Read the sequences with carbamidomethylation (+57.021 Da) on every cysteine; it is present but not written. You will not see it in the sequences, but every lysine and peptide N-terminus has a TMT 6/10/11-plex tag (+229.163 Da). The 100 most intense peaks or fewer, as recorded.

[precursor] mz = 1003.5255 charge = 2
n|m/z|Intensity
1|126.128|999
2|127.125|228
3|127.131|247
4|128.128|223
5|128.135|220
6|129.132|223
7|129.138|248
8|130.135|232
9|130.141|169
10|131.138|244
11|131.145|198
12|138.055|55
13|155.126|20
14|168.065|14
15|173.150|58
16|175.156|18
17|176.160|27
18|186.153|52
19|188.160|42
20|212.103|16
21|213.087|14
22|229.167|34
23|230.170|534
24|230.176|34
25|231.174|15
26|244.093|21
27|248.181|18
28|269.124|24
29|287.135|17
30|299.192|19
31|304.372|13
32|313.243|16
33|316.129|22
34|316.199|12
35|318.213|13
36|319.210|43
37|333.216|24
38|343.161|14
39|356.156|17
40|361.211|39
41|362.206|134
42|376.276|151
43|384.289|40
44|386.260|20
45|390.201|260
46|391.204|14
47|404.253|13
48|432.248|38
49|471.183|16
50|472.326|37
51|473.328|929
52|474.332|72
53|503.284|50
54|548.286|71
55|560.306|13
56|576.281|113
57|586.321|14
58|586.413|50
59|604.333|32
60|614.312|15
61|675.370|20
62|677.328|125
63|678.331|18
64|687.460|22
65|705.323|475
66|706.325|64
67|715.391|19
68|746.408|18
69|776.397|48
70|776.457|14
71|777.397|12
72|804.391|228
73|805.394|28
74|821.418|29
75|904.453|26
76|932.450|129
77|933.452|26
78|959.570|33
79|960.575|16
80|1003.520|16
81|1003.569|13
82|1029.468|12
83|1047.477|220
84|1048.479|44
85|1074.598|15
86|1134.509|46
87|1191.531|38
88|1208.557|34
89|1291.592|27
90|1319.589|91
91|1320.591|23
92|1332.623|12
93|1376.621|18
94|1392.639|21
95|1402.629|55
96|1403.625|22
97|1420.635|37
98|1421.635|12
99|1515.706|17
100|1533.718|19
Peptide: CWEVQDSGQTIPK
Estimated probability: 0.99
Mods: only the fixed ones
Precursor error: +1.0 ppm
Intensity explained: 88%
Protein: mRNA export factor RAE1 (RAE1, P78406)
Residues: 68-80
Organism: Homo sapiens
Neutral mass: 2005.036 Da
Order not shown by the fragments: none
Ions assigned:
mz,ion
126.128,reporter ion
127.125,reporter ion
127.131,reporter ion
128.128,reporter ion
128.135,reporter ion
129.132,reporter ion
129.138,reporter ion
130.135,reporter ion
130.141,reporter ion
131.138,reporter ion
131.145,reporter ion
230.170,tag ion
231.174,tag ion M+1
244.093,internal-QD
269.124,internal-GQT-H2O
287.135,internal-GQT
316.129,internal-WE
343.161,internal-VQD
362.206,a(1)
376.276,y(1)
390.201,b(1)
391.204,b(1) M+1
473.328,y(2)
474.332,y(2) M+1
548.286,a(2)
576.281,b(2)
586.413,y(3)
677.328,a(3)
678.331,a(3) M+1
687.460,y(4)
705.323,b(3)
706.325,b(3) M+1
776.397,a(4)
777.397,a(4) M+1
804.391,b(4)
805.394,b(4) M+1
904.453,a(5)
932.450,b(5)
933.452,b(5) M+1
959.570,y(7)
960.575,y(7) M+1
1003.520,precursor(2+)
1029.468,b(6)-H2O
1047.477,b(6)
1048.479,b(6) M+1
1074.598,y(8)
1134.509,b(7)
1191.531,b(8)
1291.592,a(9)
1319.589,b(9)
1320.591,b(9) M+1
1392.639,a(10)
1402.629,b(10)-H2O
1403.625,b(10)-H2O M+1
1420.635,b(10)
1421.635,b(10) M+1
1515.706,b(11)-H2O
1533.718,b(11)

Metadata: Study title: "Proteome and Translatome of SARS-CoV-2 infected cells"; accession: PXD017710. The biological material was derived from Homo sapiens. Experimental condition: run type: fraction series; material: cells; fraction: 4. Proteins were digested with trypsin. Instrument used: Q Exactive HF. Fragmentation used: HCD.